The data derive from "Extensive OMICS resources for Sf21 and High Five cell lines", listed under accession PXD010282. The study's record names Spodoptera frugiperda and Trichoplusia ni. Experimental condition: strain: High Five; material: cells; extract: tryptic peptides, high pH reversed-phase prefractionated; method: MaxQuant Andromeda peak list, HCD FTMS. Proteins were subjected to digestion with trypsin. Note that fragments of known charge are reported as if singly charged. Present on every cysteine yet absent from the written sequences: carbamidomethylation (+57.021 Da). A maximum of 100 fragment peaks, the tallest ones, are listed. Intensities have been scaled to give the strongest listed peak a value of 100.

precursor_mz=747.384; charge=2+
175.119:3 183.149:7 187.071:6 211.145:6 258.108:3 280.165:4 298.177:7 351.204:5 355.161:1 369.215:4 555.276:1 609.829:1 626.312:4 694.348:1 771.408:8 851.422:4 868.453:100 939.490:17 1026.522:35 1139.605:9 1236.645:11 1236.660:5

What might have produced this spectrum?
- GEAPLSAPPLGEAER (99%)

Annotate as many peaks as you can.
868.453 [y8]; 1026.522 [y10]; 939.490 [y9]; 1139.605 [y11]; 183.149 [internal PL-CO]; 298.177 [internal PLS]; 211.145 [internal PL]; 187.071 [b2]; 1236.660 [y12]; 369.215 [internal APLS]; 851.422 [y8-NH3]; 280.165 [internal PLS-H2O]; 626.312 [b7]; 175.119 [y1]; 258.108 [b3]; 355.161 [b4]; 555.276 [b6]; 609.829 [y12-H2O++]

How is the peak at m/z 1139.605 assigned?
Ion y11 is the peak at m/z 1139.605: the last 11 residues (LSAPPLGEAER), charge 1+.

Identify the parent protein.
Oxidation resistance protein 1 (LOC113507684, A0A7E5X1X4, Trichoplusia ni), residues 732 to 746.

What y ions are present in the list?
y1, y8, y9, y10, y11 and y12.

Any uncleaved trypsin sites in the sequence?
None.